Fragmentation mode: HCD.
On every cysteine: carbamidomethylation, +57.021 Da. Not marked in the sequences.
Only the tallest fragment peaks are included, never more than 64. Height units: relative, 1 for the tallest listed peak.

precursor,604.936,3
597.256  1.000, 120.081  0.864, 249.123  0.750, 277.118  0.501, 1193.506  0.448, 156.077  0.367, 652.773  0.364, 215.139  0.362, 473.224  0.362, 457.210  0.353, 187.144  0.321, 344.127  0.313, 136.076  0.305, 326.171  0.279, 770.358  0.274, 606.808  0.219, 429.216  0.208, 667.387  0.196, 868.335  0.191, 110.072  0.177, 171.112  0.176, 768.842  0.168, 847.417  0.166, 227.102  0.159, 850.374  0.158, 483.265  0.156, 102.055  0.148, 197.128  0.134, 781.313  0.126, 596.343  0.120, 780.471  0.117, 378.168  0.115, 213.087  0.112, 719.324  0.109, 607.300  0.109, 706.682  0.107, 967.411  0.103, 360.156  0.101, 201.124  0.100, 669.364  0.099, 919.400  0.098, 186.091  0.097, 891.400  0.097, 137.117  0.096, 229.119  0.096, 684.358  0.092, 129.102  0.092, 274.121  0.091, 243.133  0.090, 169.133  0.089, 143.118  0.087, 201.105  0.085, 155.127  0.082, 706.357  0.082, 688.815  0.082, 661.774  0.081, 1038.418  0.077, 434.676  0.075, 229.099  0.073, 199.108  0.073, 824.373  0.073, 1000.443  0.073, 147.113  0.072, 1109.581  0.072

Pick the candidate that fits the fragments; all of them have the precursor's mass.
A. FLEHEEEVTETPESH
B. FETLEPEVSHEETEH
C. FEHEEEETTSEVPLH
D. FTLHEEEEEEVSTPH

FETLEPEVSHEETEH, choice B. How many b and y ions does each candidate match? 1 for A, 11 for B, 3 for C and 2 for D.

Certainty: 0.99
Assignments: y1 = 156.08; y6 = 781.31; y7 = 868.34; y7(2+) = 434.68; y8 = 967.41; y10 = 1193.51; y10(2+) = 597.26; y11(2+) = 661.77; y13(2+) = 768.84; b2 = 277.12; b3 = 378.17; y11-H2O(2+) = 652.77; y14-H2O(2+) = 824.37; b3-H2O = 360.16; a2 = 249.12; int(TL-CO) = 187.14; int(TL-H2O) = 197.13; int(EP-CO) = 199.11; int(EV-CO) = 201.12; int(TL) = 215.14; int(EP) = 227.10; int(EV) = 229.12; int(LE) = 243.13; int(PEV) = 326.17; int(ETLE) = 473.22; immonium E = 102.06; immonium H = 110.07; immonium F = 120.08